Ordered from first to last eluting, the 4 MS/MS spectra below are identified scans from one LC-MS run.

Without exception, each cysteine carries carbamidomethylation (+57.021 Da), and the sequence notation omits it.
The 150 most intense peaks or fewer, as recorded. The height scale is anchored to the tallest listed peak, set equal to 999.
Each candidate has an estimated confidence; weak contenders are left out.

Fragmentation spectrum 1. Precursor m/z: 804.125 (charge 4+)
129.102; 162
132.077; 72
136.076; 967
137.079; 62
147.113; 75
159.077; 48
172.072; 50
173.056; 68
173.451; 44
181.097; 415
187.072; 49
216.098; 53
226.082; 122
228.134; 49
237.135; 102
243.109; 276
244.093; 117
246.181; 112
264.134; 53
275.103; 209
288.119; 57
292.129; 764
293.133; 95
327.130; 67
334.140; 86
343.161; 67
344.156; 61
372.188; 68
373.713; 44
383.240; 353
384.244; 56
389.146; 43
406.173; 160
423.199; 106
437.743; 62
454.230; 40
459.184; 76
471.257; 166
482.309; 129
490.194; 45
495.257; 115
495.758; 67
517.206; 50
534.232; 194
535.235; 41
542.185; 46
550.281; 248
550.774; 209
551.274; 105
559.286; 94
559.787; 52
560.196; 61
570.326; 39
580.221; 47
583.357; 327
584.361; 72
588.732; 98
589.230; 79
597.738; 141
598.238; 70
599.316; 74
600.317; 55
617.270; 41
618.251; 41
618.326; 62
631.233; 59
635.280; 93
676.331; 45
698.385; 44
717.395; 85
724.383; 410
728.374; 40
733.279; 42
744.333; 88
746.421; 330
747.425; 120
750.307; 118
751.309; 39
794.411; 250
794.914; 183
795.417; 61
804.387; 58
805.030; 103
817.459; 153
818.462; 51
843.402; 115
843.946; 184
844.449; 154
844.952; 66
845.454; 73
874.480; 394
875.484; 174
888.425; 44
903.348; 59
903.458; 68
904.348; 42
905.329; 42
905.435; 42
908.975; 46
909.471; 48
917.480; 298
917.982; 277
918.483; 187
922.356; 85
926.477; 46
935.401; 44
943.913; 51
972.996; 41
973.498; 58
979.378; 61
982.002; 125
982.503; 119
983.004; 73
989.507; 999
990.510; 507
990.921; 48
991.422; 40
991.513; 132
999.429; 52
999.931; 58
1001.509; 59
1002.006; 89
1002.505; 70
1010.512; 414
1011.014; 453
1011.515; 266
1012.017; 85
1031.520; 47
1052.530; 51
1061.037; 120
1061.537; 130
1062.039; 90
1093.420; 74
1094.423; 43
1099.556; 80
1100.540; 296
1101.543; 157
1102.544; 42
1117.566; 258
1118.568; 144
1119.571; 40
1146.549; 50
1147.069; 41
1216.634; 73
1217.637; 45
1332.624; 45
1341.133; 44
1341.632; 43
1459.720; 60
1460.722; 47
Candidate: YQNQTDGDGNTGEFVKDQVQDGAYTVHVK - 0.99
Modifications: none
Chemical formula: C137H205N39O51
Source protein: Porin (SMUL_3013, A0AA86DZD5)
Organism: Sulfurospirillum multivorans
Order taken from the database: Y1-Q2, G7-D8
Ions assigned: 129.102 is y1-H2O+, 136.076 is imm. Y, 137.079 is imm. Y 13C, 147.113 is y1+, 159.077 is int. TG, 172.072 is int. GN, 173.056 is int. DG, 187.072 is int. GE, 216.098 is int. NT, 228.134 is int. QV, 237.135 is int. VH, 243.109 is int. QN, 244.093 is int. DQ, 246.181 is y2+, 264.134 is a2+, 275.103 is b2-NH3+, 288.119 is int. TGE, 292.129 is b2+, 293.133 is b2+ 13C, 334.140 is int. GEF, 343.161 is int. DQV, 344.156 is int. NQT, 372.188 is int. KDQ, 373.713 is y6++, 383.240 is y3+, 384.244 is y3+ 13C, 389.146 is b3-NH3+, 406.173 is b3+, 437.743 is y8++, 459.184 is int. NQTD, 471.257 is int. VKDQ, 482.309 is y4+, 495.257 is y9++, 495.758 is y9++ 13C, 517.206 is b4-NH3+, 534.232 is b4+, 535.235 is b4+ 13C, 550.281 is y10-H2O++, 550.774 is y10-NH3++, 551.274 is y10-NH3++ 13C, 559.286 is y10++, 559.787 is y10++ 13C, 583.357 is y5+, 584.361 is y5+ 13C, 617.270 is b5-H2O+, 618.251 is b5-NH3+, 635.280 is b5+, 733.279 is b6-NH3+, 746.421 is y6+, 747.425 is y6+ 13C, 750.307 is b6+, 751.309 is b6+ 13C, 794.411 is y14++, 794.914 is y14++ 13C, 795.417 is y14++ 13C2, 817.459 is y7+, 818.462 is y7+ 13C, 843.946 is y15++, 844.449 is y15++ 13C, 844.952 is y15++ 13C2, 845.454 is y15++ 13C3, 874.480 is y8+, 875.484 is y8+ 13C, 905.329 is b8-NH3+, 908.975 is y16-NH3++, 909.471 is y16-NH3++ 13C, 917.480 is y16++, 917.982 is y16++ 13C, 918.483 is y16++ 13C2, 922.356 is b8+, 935.401 is b17++, 972.996 is y17-H2O++, 973.498 is y17-H2O++ 13C, 979.378 is b9+, 982.002 is y17++, 982.503 is y17++ 13C, 983.004 is y17++ 13C2, 989.507 is y9+, 990.510 is y9+ 13C, 990.921 is b18-NH3++, 991.422 is b18-NH3++ 13C, 991.513 is y9+ 13C2, 999.429 is b18++, 999.931 is b18++ 13C, 1001.509 is y18-H2O++, 1002.006 is y18-NH3++, 1002.505 is y18-NH3++ 13C, 1010.512 is y18++, 1011.014 is y18++ 13C, 1011.515 is y18++ 13C2, 1012.017 is y18++ 13C3, 1052.530 is y19-NH3++, 1061.037 is y19++, 1061.537 is y19++ 13C, 1062.039 is y19++ 13C2, 1093.420 is b10+, 1094.423 is b10+ 13C, 1099.556 is y10-H2O+, 1100.540 is y10-NH3+, 1101.543 is y10-NH3+ 13C, 1102.544 is y10-NH3+ 13C2, 1117.566 is y10+, 1118.568 is y10+ 13C, 1119.571 is y10+ 13C2, 1216.634 is y11+, 1217.637 is y11+ 13C, 1459.720 is y13+, 1460.722 is y13+ 13C

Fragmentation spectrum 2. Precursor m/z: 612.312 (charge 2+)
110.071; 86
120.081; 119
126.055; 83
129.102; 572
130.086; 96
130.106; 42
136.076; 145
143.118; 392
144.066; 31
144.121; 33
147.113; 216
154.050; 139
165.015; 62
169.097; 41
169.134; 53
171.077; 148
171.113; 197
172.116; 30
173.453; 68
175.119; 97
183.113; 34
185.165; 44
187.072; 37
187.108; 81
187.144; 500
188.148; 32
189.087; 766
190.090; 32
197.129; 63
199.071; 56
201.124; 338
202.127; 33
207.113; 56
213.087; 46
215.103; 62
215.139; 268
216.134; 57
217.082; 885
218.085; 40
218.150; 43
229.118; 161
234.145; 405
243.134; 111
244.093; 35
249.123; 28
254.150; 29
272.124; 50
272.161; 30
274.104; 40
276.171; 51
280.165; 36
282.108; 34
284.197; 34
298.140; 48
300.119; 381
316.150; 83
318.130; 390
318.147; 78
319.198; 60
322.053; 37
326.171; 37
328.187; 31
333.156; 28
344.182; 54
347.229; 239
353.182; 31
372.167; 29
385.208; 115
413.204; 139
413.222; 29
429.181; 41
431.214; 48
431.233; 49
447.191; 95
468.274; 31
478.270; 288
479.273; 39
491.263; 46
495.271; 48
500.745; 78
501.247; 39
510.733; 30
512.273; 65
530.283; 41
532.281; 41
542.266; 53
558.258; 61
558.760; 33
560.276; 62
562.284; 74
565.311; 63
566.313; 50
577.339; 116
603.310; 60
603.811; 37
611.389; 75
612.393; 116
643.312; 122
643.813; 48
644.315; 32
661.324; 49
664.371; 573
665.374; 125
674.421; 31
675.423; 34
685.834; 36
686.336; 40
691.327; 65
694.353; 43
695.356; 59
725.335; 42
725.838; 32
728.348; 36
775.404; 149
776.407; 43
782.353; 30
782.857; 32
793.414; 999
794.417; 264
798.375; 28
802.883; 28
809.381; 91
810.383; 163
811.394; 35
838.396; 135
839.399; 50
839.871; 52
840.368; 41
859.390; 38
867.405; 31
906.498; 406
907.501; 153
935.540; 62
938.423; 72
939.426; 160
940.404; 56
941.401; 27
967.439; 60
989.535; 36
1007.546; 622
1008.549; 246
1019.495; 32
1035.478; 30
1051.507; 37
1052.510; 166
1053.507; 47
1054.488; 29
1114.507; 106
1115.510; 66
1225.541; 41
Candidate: SETLESVMISK - 0.99
Modifications: none
Chemical formula: C51H90N12O20S
Source protein: ATP-binding protein (SMUL_0422, A0AA86DX80)
Organism: Sulfurospirillum multivorans
Order taken from the database: S1-E2
Ions assigned: 129.102 is y1-H2O+, 130.086 is y1-NH3+, 130.106 is y1-H2O+ 13C, 147.113 is y1+, 169.097 is int. SV-H2O, 183.113 is int. IS-H2O, 187.108 is int. SV, 187.144 is int. TL-CO, 188.148 is int. TL-CO 13C, 189.087 is a2+, 190.090 is a2+ 13C, 197.129 is int. TL-H2O, 199.071 is b2-H2O+, 201.124 is int. IS, 202.127 is int. IS 13C, 215.139 is int. TL, 216.134 is y2-H2O+, 217.082 is b2+, 218.085 is b2+ 13C, 234.145 is y2+, 243.134 is int. LE, 280.165 is y5-H2O++, 298.140 is int. ESV-H2O, 300.119 is b3-H2O+, 316.150 is int. ESV, 318.130 is b3+, 318.147 is int. SVM, 326.171 is int. ETL-H2O, 344.182 is int. ETL, 347.229 is y3+, 413.204 is b4-H2O+, 431.214 is b4+, 431.233 is int. SVMI, 447.191 is int. ESVM, 478.270 is y4+, 479.273 is y4+ 13C, 495.271 is y9-H2O++, 577.339 is y5+, 603.310 is prec-H2O++, 603.811 is prec-H2O++ 13C, 664.371 is y6+, 665.374 is y6+ 13C, 728.348 is b7-H2O+, 775.404 is y7-H2O+, 776.407 is y7-H2O+ 13C, 793.414 is y7+, 794.417 is y7+ 13C, 859.390 is b8-H2O+, 906.498 is y8+, 907.501 is y8+ 13C, 989.535 is y9-H2O+, 1007.546 is y9+, 1008.549 is y9+ 13C

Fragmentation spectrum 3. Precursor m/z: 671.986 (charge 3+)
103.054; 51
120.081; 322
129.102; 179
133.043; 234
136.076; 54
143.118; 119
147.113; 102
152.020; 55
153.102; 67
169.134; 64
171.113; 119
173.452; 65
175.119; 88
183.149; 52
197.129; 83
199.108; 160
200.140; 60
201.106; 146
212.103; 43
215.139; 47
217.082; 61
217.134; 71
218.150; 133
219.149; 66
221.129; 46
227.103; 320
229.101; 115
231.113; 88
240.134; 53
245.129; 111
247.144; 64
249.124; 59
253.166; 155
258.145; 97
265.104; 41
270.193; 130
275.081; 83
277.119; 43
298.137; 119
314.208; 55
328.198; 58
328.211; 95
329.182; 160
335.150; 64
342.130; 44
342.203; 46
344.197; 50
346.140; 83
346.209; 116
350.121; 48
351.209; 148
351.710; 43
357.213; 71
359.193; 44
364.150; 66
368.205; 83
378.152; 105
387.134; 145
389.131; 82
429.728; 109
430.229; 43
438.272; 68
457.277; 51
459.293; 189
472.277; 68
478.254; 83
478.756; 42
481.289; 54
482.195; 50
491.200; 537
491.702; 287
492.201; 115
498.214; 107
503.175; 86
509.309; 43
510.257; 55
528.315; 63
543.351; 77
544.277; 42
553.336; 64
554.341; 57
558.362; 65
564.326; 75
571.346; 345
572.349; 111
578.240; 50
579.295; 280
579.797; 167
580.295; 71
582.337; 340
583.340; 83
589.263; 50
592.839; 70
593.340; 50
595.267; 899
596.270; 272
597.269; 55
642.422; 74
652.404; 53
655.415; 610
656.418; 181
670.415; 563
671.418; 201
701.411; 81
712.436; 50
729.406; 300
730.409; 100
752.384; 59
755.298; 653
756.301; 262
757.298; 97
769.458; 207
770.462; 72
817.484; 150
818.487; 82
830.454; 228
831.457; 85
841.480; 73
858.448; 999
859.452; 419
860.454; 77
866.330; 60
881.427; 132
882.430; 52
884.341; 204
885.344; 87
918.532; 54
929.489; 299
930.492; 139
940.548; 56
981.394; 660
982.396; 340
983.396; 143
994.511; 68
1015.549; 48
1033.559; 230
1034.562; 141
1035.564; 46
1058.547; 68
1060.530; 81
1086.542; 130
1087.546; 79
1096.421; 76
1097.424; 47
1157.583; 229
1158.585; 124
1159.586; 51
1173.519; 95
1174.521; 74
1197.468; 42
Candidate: KETLVVFTDPECPYCR - 0.99
Modifications: only the fixed ones
Chemical formula: C88H136N22O28S2
Source protein: Periplasmic thioredoxin domain-containing protein (SMUL_2918, A0AA86AP81)
Organism: Sulfurospirillum multivorans
Order taken from the database: K1-E2, V6-F7
Ions assigned: 120.081 is imm. F, 133.043 is imm. C(cam), 136.076 is imm. Y, 175.119 is y1+, 240.134 is b2-H2O+, 258.145 is b2+, 298.137 is y4++, 314.208 is int. TLV, 335.150 is y2+, 342.130 is int. DPE, 346.140 is int. FTD-H2O, 359.193 is b3+, 364.150 is int. FTD, 378.152 is y5++, 387.134 is int. PEC, 472.277 is b4+, 482.195 is y7-H2O++, 491.200 is y7++, 491.702 is y7++ 13C, 492.201 is y7++ 13C2, 498.214 is y3+, 543.351 is a5+, 553.336 is b5-H2O+, 571.346 is b5+, 572.349 is b5+ 13C, 578.240 is y4-NH3+, 595.267 is y4+, 596.270 is y4+ 13C, 597.269 is y4+ 13C2, 652.404 is b6-H2O+, 755.298 is y5+, 756.301 is y5+ 13C, 757.298 is y5+ 13C2, 817.484 is b7+, 818.487 is b7+ 13C, 866.330 is y6-H2O+, 884.341 is y6+, 885.344 is y6+ 13C, 918.532 is b8+, 981.394 is y7+, 982.396 is y7+ 13C, 983.396 is y7+ 13C2, 1015.549 is b9-H2O+, 1033.559 is b9+, 1034.562 is b9+ 13C, 1035.564 is b9+ 13C2, 1096.421 is y8+, 1097.424 is y8+ 13C, 1197.468 is y9+

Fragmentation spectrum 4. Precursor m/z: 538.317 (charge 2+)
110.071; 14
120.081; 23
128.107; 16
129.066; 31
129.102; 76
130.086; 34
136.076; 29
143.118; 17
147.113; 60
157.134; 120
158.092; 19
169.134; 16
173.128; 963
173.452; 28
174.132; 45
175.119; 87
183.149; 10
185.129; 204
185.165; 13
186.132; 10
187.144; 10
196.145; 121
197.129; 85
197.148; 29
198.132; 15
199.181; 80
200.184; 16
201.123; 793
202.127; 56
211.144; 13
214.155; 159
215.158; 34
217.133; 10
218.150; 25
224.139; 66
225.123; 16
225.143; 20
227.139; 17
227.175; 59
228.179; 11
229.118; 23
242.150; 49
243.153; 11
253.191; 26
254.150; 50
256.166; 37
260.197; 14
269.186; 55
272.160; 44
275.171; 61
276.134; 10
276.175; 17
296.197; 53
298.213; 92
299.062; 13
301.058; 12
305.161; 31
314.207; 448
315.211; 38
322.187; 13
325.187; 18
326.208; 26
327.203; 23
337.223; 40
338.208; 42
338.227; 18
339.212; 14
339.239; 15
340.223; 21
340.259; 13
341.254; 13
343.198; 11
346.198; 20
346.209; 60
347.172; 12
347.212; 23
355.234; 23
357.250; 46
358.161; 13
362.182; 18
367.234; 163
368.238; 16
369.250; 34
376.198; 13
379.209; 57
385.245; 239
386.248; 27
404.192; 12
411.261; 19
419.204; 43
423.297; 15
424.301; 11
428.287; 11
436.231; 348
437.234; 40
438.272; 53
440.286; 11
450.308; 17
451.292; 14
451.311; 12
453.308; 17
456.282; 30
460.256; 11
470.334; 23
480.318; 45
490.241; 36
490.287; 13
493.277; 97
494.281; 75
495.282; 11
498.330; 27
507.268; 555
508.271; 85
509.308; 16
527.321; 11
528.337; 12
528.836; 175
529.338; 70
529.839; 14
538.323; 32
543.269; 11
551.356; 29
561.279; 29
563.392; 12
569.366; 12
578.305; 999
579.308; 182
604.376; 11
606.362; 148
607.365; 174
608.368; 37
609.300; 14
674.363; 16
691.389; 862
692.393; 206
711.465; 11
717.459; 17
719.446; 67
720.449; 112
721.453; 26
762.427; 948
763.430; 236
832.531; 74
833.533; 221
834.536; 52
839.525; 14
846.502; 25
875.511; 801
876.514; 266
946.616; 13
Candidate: SILALAAGGFR - 0.99
Modifications: none
Chemical formula: C49H82N14O13
Source protein: prephenate dehydrogenase (SMUL_0309, A0AA86ALD2)
Organism: Sulfurospirillum multivorans
Order taken from the database: S1-I2
Ions assigned: 120.081 is imm. F, 129.066 is int. AG, 157.134 is int. LA-CO, 158.092 is y1-NH3+, 173.128 is a2+, 174.132 is a2+ 13C, 175.119 is y1+, 185.129 is int. LA, 186.132 is int. LA 13C, 199.181 is int. IL-CO, 200.184 is int. IL-CO 13C, 201.123 is b2+, 202.127 is b2+ 13C, 227.175 is int. IL, 228.179 is int. IL 13C, 256.166 is int. ALA, 296.197 is b3-H2O+, 298.213 is int. ILA, 305.161 is y2-NH3+, 314.207 is b3+, 315.211 is b3+ 13C, 322.187 is y2+, 327.203 is int. ALAA, 346.198 is y7++, 357.250 is a4+, 362.182 is y3-NH3+, 367.234 is b4-H2O+, 368.238 is b4-H2O+ 13C, 369.250 is int. LALA, 379.209 is y3+, 385.245 is b4+, 386.248 is b4+ 13C, 419.204 is y4-NH3+, 436.231 is y4+, 437.234 is y4+ 13C, 470.334 is a5+, 480.318 is b5-H2O+, 490.241 is y5-NH3+, 498.330 is b5+, 507.268 is y5+, 508.271 is y5+ 13C, 551.356 is b6-H2O+, 561.279 is y6-NH3+, 569.366 is b6+, 578.305 is y6+, 579.308 is y6+ 13C, 674.363 is y7-NH3+, 691.389 is y7+, 692.393 is y7+ 13C, 762.427 is y8+, 763.430 is y8+ 13C, 875.511 is y9+, 876.514 is y9+ 13C
Probable second peptide in the scan: QILIIFAGAK (2+), giving 147.113 is y1+, 218.150 is y2+, 242.150 is b2+, 275.171 is y3+, 346.209 is y4+, 355.234 is b3+, 493.277 is y5+, 606.362 is y6+, 719.446 is y7+, 832.531 is y8+

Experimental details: Species listed for the study: Sulfurospirillum multivorans and Sulfurospirillum cavolei NBRC 109482. Experimental condition: material: cells; extract: crude extract, short SDS gel cleanup. The peptides result from digestion with trypsin. Instrument used: Orbitrap Fusion. Fragmentation used: HCD.